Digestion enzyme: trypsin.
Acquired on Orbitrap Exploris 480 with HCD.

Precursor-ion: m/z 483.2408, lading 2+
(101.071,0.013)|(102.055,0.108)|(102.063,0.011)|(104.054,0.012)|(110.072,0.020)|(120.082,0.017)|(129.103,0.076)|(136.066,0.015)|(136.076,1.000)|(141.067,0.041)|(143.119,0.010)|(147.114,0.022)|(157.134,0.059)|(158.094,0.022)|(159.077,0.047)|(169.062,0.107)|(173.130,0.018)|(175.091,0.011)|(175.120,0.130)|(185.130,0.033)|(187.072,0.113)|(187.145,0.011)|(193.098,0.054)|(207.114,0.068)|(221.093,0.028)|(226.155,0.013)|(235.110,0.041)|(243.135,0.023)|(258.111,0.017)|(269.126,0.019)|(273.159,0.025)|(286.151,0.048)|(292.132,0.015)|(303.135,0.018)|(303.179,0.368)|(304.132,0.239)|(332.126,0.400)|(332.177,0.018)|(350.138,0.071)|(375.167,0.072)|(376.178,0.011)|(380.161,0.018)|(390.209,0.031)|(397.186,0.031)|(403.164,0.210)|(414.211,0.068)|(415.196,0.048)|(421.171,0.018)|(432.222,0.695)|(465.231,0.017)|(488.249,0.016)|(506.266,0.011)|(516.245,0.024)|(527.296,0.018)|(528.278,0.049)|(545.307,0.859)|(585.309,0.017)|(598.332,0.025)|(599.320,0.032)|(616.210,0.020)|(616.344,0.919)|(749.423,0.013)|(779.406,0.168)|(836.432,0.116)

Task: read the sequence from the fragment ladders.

Precursor m/z 483.2408 at 2+ works out to 964.467 Da neutral mass.

y ladder from the C-terminus, baseline water + proton = 19.018:
y1 175.120: +156.102 = R
y2 303.179: +128.059 = Q
y3 432.222: +129.043 = E
y4 545.307: +113.085 = L/I
y5 616.344: +71.037 = A
y6 779.406: +163.062 = Y
y7 836.432: +57.026 = G
The gap from the last y ion to the whole peptide (MH+) is 129.04, which corresponds to E

b ladder (N-terminus first), start = proton (1.007):
b 187.072: +186.065 = maybe W, or A + D, or E + G; order not shown
b 350.138: +163.066 = Y
b 421.171: +71.033 = A

The sequence assigned to this spectrum is EGYALEQR, and its computed mass is 964.461 Da. Caveat: nothing in these steps tells L from I.

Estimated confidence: 0.99
Peak labels:
mz,ion
136.08,immonium Y
616.34,y5
545.31,y4
432.22,y3
332.13,b3-H2O
303.18,y2
403.16,b4-H2O
779.41,y6
175.12,y1
836.43,y7
187.07,b2
102.06,a1
169.06,b2-H2O
350.14,b3
414.21,y3-H2O
207.11,YA-CO internal
157.13,AL-CO internal
193.10,GY-CO internal
528.28,y4-NH3
286.15,y2-NH3
415.20,y3-NH3
159.08,a2
235.11,YA internal
185.13,AL internal
599.32,y5-NH3
390.21,y6 2+
221.09,GY internal
598.33,y5-H2O
273.16,y4 2+
516.25,b5-H2O
243.14,LE internal
158.09,y1-NH3
421.17,b4
527.30,y4-H2O
258.11,EQ internal
292.13,GYA internal
101.07,immonium Q